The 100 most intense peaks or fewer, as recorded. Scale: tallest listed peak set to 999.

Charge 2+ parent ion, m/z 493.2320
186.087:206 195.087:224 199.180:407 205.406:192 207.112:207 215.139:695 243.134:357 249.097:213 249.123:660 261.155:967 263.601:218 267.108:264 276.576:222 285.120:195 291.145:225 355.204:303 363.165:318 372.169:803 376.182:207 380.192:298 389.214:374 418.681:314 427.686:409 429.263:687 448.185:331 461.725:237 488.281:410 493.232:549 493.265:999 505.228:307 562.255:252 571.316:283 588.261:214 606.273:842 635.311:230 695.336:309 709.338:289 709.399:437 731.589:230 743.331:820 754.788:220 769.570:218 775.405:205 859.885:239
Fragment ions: 215.14 (a2+); 243.13 (b2+); 249.10 (int. EH-H2O); 261.16 (y3+); 267.11 (int. EH); 372.17 (y7++); 376.18 (y4+); 380.19 (b3+); 427.69 (y8-H2O++); 493.23 (precursor++); 505.23 (y5+); 588.26 (y6-H2O+); 606.27 (y6+); 743.33 (y7+)
Peptide: IEHTEDGGK
Estimated confidence: 99%
Lower-ranked matches: none found
Modifications: none | Formula: C40H64N12O17 | Monoisotopic mass: 984.4512 Da | Precursor mass error: -1.8 ppm | Matched intensity: 42% | Backbone bonds with an ion: 5 of 8 | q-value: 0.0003 | Specificity: one end was not made by the enzyme | Order not fixed by the main ion series: I1-E2, G7-K9

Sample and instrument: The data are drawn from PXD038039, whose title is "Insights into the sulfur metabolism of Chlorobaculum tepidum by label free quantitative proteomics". Material from Chlorobaculum tepidum TLS was analysed. Sample conditions: material: whole cell lysate; time: 40 hours post incubation. Enzyme: trypsin. Fragmentation was done with HCD.